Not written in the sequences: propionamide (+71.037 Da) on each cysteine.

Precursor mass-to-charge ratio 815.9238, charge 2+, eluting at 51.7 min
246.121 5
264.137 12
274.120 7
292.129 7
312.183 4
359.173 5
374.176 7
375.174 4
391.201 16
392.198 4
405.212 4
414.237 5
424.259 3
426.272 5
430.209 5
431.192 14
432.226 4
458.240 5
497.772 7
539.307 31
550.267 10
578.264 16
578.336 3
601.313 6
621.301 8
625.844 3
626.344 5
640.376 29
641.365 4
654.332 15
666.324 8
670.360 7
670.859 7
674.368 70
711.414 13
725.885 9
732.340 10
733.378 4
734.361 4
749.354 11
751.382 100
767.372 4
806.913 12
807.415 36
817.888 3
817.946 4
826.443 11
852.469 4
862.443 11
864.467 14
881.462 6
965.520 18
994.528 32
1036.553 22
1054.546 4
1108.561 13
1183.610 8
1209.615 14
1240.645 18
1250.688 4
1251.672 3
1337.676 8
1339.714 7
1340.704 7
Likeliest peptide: QYVGFATLPN(deam)QVHR
Estimated confidence: 98%
Molecular formula: C74H111N21O21
Error: +4.1 ppm
Backbone bonds with an ion: 8 of 13
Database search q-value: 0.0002
Protein match: Septin-5 (SEPTIN5, Q99719)
What each peak is:
mz,ion
539.307,y4
654.332,y5
751.382,y6
864.467,y7
965.520,y8
1036.553,y9
1240.645,y11
1339.714,y12
670.360,y12(2+)
292.129,b2
391.201,b3
666.324,b6
767.372,b7
734.361,y6-NH3
274.120,b2-H2O
374.176,b3-NH3
430.209,b4-H2O
431.192,b4-NH3
578.264,b5-NH3
749.354,b7-H2O
862.443,b8-H2O
264.137,a2
806.913,p-H2O(2+)
807.415,p-NH3(2+)
670.859,y12(2+) 13C

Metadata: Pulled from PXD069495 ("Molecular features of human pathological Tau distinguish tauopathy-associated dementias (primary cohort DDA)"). Taxonomy: Homo sapiens. Conditions of this sample: material: cerebral cortex; clinical group: chronic traumatic encephalopathy; extract: sarkosyl-insoluble fraction. The proteins underwent trypsin digestion. The peptides were measured on timsTOF Pro.